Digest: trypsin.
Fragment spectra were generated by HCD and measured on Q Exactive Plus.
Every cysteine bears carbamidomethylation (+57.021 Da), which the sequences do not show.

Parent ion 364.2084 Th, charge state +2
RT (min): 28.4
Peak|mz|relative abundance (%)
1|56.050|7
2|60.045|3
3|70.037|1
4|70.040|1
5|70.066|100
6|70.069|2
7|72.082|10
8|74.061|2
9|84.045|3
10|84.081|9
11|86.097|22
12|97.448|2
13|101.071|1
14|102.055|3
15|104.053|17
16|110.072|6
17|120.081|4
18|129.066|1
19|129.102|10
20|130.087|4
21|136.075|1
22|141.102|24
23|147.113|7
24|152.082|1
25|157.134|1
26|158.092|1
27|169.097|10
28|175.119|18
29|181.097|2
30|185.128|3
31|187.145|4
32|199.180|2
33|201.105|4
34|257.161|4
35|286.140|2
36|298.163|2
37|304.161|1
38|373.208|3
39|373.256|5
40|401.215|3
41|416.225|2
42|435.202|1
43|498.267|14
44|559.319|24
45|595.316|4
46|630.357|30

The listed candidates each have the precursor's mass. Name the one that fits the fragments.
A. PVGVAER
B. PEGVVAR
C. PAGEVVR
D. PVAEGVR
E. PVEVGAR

Answer C: PAGEVVR. In terms of matched b and y ions, the counts are 3 for A, 2 for B, 5 for C, 2 for D and 2 for E.

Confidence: 0.85
Annotated peaks:
immonium P: 70.066
immonium V: 72.082
immonium E-H2O: 84.045
internal AG-CO: 101.071
immonium E: 102.055
internal AG: 129.066
a_2: 141.102
y_1-NH3: 158.092
b_2: 169.097
y_1: 175.119
y_2-NH3: 257.161
internal GEV: 286.140
y_3: 373.256
y_5: 559.319
y_6: 630.357